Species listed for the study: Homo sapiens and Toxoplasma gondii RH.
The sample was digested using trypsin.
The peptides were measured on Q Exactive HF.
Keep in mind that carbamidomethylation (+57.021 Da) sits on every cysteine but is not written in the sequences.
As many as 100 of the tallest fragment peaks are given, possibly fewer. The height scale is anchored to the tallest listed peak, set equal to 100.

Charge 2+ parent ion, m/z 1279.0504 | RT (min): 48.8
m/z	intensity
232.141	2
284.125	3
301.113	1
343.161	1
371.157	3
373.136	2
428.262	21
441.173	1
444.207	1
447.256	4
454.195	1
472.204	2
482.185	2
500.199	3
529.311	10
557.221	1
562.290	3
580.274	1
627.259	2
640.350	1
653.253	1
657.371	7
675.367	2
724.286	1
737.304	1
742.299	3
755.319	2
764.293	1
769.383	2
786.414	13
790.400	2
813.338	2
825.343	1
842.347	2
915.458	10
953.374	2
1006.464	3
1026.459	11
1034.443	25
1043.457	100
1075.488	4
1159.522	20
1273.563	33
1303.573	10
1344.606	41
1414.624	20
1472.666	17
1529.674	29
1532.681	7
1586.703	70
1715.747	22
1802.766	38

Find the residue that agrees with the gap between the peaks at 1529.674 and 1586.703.
They sit 57.029 apart, and that matches glycine (G) (residue mass 57.021).

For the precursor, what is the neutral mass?
First m/z − 1.00728, then × 2: 2556.086 Da.

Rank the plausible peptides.
1. VAGDEPGESEGGGAANDEEEQTPVGR 0.99

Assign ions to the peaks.
m/z 232.14: y2
m/z 284.13: int. EPG
m/z 301.11: int. AND
m/z 343.16: b4
m/z 371.16: int. PGES
m/z 373.14: int. AGDE
m/z 428.26: y4
m/z 444.21: a5
m/z 454.20: b5-H2O
m/z 472.20: b5
m/z 500.20: int. PGESE
m/z 529.31: y5
m/z 557.22: int. PGESEG
m/z 640.35: y6-NH3
m/z 657.37: y6
m/z 737.30: b8-H2O
m/z 755.32: b8
m/z 769.38: y7-NH3
m/z 786.41: y7
m/z 842.35: b9
m/z 915.46: y8
m/z 953.37: b10-H2O
m/z 1034.44: y21-H2O++
m/z 1043.46: y21++
m/z 1159.52: y10
m/z 1273.56: y11
m/z 1344.61: y12
m/z 1472.67: y14
m/z 1529.67: y15
m/z 1586.70: y16
m/z 1715.75: y17
m/z 1802.77: y18

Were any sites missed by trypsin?
Zero missed sites.

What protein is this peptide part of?
DEAH-box RNA/DNA helicase, putative (BN1205_009850, B9QI34, Toxoplasma gondii), residues 1381 to 1406.

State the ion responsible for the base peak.
What appears at m/z 1043.457 is y21++, namely the last 21 residues (PGESEGGGAANDEEEQTPVGR), charge 2+.